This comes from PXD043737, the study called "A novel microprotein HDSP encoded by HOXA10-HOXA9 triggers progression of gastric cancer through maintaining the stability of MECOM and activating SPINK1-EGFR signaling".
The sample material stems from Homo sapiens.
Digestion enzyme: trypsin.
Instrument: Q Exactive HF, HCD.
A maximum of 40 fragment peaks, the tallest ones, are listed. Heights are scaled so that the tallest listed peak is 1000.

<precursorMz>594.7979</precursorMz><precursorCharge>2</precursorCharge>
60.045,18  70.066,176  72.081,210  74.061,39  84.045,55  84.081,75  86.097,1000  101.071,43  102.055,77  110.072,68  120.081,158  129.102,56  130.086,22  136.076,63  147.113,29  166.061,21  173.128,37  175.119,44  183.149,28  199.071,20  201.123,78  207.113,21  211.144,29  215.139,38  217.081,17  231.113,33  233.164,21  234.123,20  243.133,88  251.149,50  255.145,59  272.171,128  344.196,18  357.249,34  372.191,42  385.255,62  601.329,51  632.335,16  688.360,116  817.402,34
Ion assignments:
y1 +R 175.119
y2 +P 272.171
y3 +L 385.255
y5 +SE 601.329
y6 +S 688.360
y7 +E 817.402
b3 +(pyro)-QFL 372.191
y2-17 255.145
a1 84.045
a2 231.113
a3 344.196
int. LP-28 183.149
int. ES-18 199.071
int. LP 211.144
int. LE-28 215.139
int. ES 217.081
int. LE 243.133
Imm-S 60.045
Imm-P 70.066
Imm-L/I 86.097
Imm-Q 101.071
Imm-E 102.055
Imm-F 120.081
First choice: (pyro)-QFLESSELPR
How sure: 0.99
Mods: cyclisation to pyroglutamate on the N-terminus; Formula: C53H81N13O18; Error: -0.8 ppm; Share of listed intensity explained: 73%; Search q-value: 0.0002; Source protein: Sorting nexin-2 (SNX2, O60749); Observed mass: 1187.581 Da